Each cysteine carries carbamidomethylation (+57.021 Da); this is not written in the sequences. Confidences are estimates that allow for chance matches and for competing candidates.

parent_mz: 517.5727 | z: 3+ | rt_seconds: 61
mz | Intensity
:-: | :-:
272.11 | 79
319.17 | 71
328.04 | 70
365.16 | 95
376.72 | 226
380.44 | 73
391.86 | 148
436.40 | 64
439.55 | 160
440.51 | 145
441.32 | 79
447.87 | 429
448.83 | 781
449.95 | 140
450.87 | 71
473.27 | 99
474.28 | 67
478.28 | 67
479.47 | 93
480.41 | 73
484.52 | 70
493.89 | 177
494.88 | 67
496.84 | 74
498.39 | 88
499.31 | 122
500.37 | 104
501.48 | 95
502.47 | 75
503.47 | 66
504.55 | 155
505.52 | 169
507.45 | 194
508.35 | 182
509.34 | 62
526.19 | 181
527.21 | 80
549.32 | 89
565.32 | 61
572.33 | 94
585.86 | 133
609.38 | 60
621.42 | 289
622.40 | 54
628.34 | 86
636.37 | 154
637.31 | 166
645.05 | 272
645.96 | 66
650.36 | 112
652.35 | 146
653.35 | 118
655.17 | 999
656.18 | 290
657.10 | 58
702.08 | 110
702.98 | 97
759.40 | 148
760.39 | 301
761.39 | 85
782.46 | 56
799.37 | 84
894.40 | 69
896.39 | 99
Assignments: no assignments
Ranked matches: unidentified

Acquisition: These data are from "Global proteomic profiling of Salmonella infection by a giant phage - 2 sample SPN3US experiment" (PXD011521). enzyme=trypsin. The instrument in this experiment was LTQ Orbitrap Velos. Low-resolution MS/MS; allow 0.5 m/z on fragment masses.